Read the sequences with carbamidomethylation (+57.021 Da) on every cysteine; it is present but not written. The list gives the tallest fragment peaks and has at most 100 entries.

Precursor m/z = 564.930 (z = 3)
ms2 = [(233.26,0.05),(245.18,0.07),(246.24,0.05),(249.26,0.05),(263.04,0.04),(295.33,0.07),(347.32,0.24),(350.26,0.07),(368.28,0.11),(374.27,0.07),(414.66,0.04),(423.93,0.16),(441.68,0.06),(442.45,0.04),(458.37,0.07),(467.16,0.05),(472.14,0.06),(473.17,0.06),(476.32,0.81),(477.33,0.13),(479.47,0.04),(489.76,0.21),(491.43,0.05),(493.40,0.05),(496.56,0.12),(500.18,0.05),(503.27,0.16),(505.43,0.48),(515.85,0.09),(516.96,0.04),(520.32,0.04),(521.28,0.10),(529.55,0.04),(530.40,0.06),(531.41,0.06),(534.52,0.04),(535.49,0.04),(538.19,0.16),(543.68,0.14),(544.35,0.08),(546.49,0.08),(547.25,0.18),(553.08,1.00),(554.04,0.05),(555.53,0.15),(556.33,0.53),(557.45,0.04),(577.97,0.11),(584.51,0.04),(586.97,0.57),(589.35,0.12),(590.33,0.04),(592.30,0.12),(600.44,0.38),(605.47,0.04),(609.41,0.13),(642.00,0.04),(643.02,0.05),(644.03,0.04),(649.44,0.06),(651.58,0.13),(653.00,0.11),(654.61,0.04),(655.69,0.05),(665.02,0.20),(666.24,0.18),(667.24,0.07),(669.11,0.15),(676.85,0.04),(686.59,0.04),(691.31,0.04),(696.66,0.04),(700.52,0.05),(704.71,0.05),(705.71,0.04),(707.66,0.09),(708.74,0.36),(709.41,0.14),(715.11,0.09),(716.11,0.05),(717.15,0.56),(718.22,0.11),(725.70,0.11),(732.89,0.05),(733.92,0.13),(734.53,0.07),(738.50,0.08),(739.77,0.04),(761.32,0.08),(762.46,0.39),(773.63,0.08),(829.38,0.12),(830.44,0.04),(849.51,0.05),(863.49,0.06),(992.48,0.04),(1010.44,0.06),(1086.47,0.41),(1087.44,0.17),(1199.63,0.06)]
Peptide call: EFDEYYKELETAR - 0.99
PTMs: none | Bonds covered: 8 of 12 | Neutral mass: 1691.768 Da | Order not shown by the fragments: E1-F2, K7-E8, T11-R13
Assigned peaks: y3 = 347.32, y7^2 = 423.93, y4 = 476.32, y4 M+1 = 477.33, b4-H2O = 503.27, y8^2 = 505.43, b4 = 521.28, b8-H2O^2 = 543.68, b8^2 = 553.08, y9-H2O^2 = 577.97, y9^2 = 586.97, y5 = 589.35, y5 M+1 = 590.33, b9-H2O^2 = 600.44, b9^2 = 609.41, y10^2 = 651.58, b10-H2O^2 = 665.02, y11^2 = 708.74, b6-H2O or y7-NH3 = 829.38, b8-H2O = 1086.47, b8-H2O M+1 = 1087.44

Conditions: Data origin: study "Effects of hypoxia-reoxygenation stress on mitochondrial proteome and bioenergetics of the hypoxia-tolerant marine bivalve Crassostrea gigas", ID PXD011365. The sample was taken from Magallana gigas. Experimental condition: material: gill mitochondria; extract: phosphoprotein-enriched mitochondrial proteins. The proteins underwent trypsin digestion. Fragment m/z values are accurate only to about 0.5.